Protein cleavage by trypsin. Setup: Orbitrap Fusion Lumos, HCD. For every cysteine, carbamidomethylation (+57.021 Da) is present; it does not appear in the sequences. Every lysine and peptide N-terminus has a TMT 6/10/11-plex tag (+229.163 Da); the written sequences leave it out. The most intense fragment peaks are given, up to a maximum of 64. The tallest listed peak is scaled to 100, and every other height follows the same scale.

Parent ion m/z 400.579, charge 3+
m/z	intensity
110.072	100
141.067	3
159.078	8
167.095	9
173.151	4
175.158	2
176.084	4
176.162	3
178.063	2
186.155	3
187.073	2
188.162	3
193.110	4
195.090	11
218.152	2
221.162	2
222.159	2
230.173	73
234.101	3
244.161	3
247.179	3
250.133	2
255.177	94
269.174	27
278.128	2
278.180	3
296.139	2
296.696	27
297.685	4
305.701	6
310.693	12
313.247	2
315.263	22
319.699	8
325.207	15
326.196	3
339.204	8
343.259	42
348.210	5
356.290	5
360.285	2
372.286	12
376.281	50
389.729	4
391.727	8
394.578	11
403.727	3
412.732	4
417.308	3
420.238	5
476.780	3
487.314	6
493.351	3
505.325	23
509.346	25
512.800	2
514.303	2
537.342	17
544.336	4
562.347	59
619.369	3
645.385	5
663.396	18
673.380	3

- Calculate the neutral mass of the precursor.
  Mass (neutral) 1198.715 Da, computed as (m/z − 1.00728) × 3.

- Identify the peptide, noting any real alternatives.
  1) LGHTGEK (0.98)

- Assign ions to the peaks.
  110.072 immonium H
230.173 tag ion
562.347 y3
376.281 y1
343.259 b1
269.174 b3 2+
509.346 a3
505.325 y2
315.263 a1
663.396 y4
537.342 b3
372.286 a2
310.693 b4-H2O 2+
195.090 internal GH
394.578 p-H2O 3+
167.095 internal GH-CO
159.078 internal TG
339.204 b5-H2O 2+
391.727 y5-H2O 2+
319.699 b4 2+
487.314 y2-H2O
645.385 y4-H2O
420.238 y6-H2O 2+
348.210 b5 2+
544.336 y3-H2O
412.732 b6 2+
403.727 b6-H2O 2+
244.161 y2-H2O 2+
141.067 internal TG-H2O
187.073 internal GE
296.139 internal GHT
278.128 internal GHT-H2O

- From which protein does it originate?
  Pyruvate, phosphate dikinase (Dhaf_4251, B8FUI7), residues 415 to 421.

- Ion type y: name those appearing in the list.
  y1, y2, y3 and y4.